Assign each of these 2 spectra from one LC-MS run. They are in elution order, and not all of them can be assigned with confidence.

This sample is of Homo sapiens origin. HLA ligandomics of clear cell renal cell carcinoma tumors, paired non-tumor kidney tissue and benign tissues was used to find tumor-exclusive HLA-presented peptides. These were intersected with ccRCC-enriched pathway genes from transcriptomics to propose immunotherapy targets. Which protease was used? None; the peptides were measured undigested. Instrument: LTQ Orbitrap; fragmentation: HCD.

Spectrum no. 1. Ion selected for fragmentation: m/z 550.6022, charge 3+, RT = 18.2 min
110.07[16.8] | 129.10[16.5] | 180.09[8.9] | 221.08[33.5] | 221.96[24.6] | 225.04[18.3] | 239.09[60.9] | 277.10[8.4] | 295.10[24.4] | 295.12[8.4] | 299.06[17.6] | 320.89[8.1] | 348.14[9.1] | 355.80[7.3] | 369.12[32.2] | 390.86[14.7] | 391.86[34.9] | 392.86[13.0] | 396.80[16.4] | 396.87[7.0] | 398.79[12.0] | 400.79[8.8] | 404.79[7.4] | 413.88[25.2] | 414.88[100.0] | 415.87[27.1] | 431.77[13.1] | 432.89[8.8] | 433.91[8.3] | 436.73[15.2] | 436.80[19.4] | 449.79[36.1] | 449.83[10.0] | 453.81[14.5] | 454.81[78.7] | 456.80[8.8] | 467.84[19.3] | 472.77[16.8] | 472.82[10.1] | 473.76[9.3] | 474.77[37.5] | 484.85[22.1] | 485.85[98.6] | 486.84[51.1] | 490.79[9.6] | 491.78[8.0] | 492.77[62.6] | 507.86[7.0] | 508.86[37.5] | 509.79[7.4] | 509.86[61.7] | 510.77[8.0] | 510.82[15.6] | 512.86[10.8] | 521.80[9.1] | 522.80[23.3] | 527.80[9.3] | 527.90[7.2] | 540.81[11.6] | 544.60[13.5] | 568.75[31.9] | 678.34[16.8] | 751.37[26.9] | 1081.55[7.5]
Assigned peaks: -
Best match: unknown

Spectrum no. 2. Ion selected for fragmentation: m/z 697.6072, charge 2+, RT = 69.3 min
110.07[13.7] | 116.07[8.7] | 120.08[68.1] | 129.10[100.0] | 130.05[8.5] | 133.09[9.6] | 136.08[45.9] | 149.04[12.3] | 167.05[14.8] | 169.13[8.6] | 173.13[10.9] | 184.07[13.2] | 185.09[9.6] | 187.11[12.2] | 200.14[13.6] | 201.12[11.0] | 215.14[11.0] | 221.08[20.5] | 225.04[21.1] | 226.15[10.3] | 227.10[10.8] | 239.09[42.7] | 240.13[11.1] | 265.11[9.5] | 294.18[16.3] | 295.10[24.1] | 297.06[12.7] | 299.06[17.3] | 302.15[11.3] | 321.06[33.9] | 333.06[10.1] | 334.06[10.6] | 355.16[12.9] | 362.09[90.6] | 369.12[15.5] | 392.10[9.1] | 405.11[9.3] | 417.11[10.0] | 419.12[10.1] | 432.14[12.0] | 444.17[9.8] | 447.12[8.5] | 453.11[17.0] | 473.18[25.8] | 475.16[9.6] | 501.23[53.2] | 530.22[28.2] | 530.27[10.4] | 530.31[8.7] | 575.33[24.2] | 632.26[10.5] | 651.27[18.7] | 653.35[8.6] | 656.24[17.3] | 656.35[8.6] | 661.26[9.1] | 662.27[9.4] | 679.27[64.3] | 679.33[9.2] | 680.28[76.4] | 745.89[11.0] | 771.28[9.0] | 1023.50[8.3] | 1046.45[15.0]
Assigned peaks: -
Best match: none found